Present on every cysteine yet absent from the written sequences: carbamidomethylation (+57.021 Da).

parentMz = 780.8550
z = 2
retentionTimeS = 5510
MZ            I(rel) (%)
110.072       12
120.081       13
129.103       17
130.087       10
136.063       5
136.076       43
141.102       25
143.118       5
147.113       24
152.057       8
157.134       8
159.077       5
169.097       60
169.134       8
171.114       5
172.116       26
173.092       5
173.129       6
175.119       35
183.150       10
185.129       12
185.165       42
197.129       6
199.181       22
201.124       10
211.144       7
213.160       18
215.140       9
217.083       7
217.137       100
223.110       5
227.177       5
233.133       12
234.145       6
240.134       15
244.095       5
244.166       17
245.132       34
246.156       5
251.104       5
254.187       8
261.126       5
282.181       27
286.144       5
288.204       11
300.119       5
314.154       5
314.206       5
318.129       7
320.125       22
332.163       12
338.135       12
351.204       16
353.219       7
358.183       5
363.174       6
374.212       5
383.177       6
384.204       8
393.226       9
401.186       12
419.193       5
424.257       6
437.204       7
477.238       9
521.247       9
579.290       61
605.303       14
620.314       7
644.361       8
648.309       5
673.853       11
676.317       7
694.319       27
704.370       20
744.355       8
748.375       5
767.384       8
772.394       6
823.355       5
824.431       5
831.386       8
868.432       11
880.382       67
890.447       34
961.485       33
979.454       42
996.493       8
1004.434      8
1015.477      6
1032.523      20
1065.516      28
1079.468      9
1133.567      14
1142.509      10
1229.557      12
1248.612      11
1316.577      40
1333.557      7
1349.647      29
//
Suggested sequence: MISSYVGEN[+0.9840]GEFAR (99%)
Molecular formula: C67H101N17O24S
Bond coverage: 11 of 13
From protein: Probable succinyl-CoA:3-ketoacid coenzyme A transferase, mitochondrial (C05C10.3, Q09450)
Species: Caenorhabditis elegans
Precursor neutral mass: 1559.695 Da
Order not fixed by the main ion series: M1-I2, G10-E11
Peaks accounted for: 175.119 [y1]; 246.156 [y2]; 393.226 [y3]; 579.290 [y5]; 694.319 [y6]; 823.355 [y7]; 880.382 [y8]; 979.454 [y9]; 1142.509 [y10]; 1229.557 [y11]; 1316.577 [y12]; 245.132 [b2]; 332.163 [b3]; 419.193 [b4]; 676.317 [y6-H2O]; 314.154 [b3-H2O]; 401.186 [b4-H2O]; 217.137 [a2]; 320.125 [int SSY-H2O]; 338.135 [int SSY]; 437.204 [int SSYV]; 120.081 [Imm-F]; 136.076 [Imm-Y]

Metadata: The study's record names Caenorhabditis elegans and Homo sapiens. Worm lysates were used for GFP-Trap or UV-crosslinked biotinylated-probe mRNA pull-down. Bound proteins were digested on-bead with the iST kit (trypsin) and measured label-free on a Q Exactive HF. Proteolysis: trypsin. Instrument used: Q Exactive HF. Fragmentation used: HCD.